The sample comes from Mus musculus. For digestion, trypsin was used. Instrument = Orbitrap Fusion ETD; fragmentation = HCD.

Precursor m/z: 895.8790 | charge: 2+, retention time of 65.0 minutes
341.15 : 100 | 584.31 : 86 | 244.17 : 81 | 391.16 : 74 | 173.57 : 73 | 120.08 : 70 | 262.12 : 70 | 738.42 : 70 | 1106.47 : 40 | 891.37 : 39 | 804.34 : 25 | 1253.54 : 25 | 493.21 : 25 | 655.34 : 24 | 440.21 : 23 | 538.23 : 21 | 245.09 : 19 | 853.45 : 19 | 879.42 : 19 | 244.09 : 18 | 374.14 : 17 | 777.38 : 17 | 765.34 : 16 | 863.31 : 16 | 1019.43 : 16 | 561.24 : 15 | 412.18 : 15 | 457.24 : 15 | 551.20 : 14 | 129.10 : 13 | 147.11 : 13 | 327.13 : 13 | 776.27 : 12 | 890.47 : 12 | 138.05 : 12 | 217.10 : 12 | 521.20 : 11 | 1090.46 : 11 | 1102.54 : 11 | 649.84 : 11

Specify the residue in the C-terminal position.
K, lysine.

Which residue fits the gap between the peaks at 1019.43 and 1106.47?
The interval measures 87.04 and matches serine (S), residue mass 87.03.

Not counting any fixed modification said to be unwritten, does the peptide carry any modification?
Yes. Modification list: methylthio (MMTS) blocking on C9.

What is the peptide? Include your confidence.
* FNEFFSQSC[+45.9877]APGADPK 0.99

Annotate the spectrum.
  341.15 PGAD internal
  584.31 y6
  244.17 y2
  391.16 b3
  120.08 imm(F)
  262.12 b2
  1106.47 y11
  891.37 y9
  804.34 y8
  1253.54 y12
  655.34 y7
  538.23 b4
  245.09 b2-NH3
  244.09 NE internal
  374.14 b3-NH3
  1019.43 y10
  129.10 y1-H2O
  147.11 y1
  521.20 b4-NH3

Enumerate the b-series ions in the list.
b2, b3 and b4.

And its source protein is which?
Lactotransferrin (Ltf, P08071), residues 501 to 516.